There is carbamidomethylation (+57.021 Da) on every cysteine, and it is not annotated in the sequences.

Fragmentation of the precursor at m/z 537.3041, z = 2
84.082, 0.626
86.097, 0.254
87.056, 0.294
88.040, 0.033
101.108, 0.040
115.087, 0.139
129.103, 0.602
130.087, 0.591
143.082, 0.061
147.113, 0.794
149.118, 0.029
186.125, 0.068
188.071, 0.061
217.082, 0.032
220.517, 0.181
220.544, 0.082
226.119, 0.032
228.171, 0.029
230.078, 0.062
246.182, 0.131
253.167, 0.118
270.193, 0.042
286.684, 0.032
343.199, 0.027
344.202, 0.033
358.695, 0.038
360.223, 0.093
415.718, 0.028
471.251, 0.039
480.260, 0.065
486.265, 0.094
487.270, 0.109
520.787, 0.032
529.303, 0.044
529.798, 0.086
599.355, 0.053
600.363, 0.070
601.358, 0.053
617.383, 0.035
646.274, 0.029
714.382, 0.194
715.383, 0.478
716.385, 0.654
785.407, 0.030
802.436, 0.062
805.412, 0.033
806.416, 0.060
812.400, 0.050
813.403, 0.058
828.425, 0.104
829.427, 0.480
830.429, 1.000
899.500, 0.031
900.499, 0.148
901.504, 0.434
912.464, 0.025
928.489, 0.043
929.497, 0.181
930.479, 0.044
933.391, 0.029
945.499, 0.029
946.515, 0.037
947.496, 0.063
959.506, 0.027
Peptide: LRSEIDNVK
Reliability: 0.90
Molecular formula: C45H80N14O16
Calculated mass: 1072.5877 Da
Explained intensity: 43%
Backbone bonds with an ion: 6 of 8
Neutral mass: 1072.594 Da
Fragment matches: 84.082 imm K-NH3, 86.097 imm L/I, 87.056 imm N, 88.040 imm D, 101.108 imm K, 129.103 y1-H2O, 130.087 y1-NH3, 147.113 y1, 228.171 y2-H2O, 246.182 y2, 253.167 b2-NH3, 270.193 b2, 343.199 y3-NH3, 360.223 y3, 486.265 b4, 599.355 b5, 714.382 b6, 828.425 b7

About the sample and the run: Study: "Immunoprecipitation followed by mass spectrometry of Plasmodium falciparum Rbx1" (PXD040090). Sample source (organism): Plasmodium falciparum 3D7. Sample conditions: treatment: Myc-Trap immunoprecipitation; extract: anti-Myc immunoprecipitate eluate. Digestion of the proteins employed trypsin. Measured on Q Exactive HF (HCD).